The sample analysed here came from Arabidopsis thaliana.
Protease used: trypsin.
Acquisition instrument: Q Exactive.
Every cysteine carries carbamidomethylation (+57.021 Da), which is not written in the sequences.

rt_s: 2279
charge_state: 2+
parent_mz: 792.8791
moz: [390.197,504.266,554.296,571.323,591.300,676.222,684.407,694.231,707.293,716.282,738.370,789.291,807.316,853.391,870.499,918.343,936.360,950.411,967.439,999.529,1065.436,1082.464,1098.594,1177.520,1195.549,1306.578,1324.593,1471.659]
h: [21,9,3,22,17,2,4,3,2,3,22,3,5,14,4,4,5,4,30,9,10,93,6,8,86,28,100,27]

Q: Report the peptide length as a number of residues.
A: Residues: 13.

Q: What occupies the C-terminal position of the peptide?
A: K = lysine.

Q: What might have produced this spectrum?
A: IFEIDNDFSDLEK
Chance of being right: 99%

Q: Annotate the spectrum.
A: 504.266 (y(4)), 591.300 (y(5)), 738.370 (y(6)), 853.391 (y(7)), 950.411 (y(8)-NH3), 967.439 (y(8)), 1065.436 (y(9)-NH3), 1082.464 (y(9)), 1195.549 (y(10)), 1306.578 (y(11)-H2O), 1324.593 (y(11)), 1471.659 (y(12))